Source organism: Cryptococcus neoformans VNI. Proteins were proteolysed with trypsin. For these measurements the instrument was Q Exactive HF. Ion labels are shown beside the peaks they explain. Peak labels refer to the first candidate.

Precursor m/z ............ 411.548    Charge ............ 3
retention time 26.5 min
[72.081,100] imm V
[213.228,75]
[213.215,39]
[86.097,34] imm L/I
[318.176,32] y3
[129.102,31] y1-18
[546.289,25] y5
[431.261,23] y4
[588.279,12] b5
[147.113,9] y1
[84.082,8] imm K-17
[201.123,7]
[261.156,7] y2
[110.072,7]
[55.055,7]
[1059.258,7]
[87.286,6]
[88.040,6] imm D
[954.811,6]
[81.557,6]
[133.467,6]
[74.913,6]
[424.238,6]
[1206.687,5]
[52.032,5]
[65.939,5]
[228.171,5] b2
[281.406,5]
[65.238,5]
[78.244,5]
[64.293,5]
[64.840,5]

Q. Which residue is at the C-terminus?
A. Lysine, written K.

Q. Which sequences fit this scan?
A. VKEAC[Carbamidomethyl]VDLGNK (confidence 99%)

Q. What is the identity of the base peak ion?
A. The peak at m/z 72.081 belongs to imm V, i.e. the immonium ion of valine.

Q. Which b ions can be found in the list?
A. b2 and b5.

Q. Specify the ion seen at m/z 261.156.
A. The ion at m/z 261.156 is y2, corresponding to the last 2 residues (NK), charge 1+.